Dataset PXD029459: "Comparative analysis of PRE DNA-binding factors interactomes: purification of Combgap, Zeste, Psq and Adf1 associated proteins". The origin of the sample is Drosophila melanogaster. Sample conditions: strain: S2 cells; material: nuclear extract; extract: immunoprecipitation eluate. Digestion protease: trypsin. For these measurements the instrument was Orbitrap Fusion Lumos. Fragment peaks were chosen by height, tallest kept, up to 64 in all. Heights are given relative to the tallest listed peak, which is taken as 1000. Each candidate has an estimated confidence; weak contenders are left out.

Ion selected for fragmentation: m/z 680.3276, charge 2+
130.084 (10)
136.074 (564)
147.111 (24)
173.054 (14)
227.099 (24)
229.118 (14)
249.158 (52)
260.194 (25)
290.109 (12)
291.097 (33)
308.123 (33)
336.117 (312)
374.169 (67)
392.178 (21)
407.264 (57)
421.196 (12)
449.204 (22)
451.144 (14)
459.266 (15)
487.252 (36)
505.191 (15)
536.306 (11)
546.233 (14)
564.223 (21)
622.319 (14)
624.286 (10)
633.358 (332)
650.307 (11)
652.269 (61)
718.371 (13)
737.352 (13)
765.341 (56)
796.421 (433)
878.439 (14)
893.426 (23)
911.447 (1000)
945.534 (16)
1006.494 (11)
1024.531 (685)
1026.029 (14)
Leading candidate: DGYIDYPEFIK, probability 99%
PTMs: none; Chemical formula: C65H90N12O20; Monoisotopic mass: 1358.6394 Da; Precursor error: +0.9 ppm; Backbone bonds with an ion: 9 of 10; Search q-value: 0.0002; Precursor neutral mass: 1358.641 Da; Order not fixed by the main ion series: D1-G2
Interpreted peaks: 911.447 y7 | 1024.531 y8 | 136.074 imm Y | 796.421 y6 | 633.358 y5 | 336.117 b3 | 374.169 int. PEF | 407.264 y3 | 487.252 int. PEFI | 308.123 a3 | 260.194 y2 | 147.111 y1 | 449.204 b4 | 392.178 int. YID | 564.223 b5 | 505.191 int. DYPE | 173.054 b2 | 229.118 int. ID | 536.306 y4 | 130.084 y1-NH3